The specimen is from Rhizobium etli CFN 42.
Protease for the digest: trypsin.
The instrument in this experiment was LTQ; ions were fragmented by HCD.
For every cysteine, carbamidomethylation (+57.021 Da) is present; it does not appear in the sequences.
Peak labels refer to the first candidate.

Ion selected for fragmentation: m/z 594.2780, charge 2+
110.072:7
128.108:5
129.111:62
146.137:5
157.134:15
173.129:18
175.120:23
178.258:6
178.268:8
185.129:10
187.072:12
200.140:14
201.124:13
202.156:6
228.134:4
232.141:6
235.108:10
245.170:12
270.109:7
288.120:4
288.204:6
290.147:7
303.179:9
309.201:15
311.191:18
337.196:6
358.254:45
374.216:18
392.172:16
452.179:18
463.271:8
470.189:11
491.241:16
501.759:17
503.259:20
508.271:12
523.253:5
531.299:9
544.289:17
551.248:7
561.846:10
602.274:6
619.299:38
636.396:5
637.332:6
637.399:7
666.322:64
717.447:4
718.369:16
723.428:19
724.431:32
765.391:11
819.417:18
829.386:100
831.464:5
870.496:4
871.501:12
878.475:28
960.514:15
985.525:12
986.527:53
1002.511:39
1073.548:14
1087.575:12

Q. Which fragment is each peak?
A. [(175.12, "y1"), (232.14, "y2"), (392.17, "y3"), (491.24, "y4"), (619.30, "y5"), (718.37, "y6"), (819.42, "y7"), (470.19, "b5"), (602.27, "y5-NH3"), (452.18, "b5-H2O"), (551.25, "b6-H2O")]

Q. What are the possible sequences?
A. (pyro)-QAGETVQVCGR
Estimated confidence: 0.99

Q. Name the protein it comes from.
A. Transcriptional regulator protein, IclR family (RHE_PE00298, Q2K0T8), residues 122 to 132.

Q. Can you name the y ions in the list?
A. y1, y2, y3, y4, y5, y6 and y7.

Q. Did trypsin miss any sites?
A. The peptide contains none.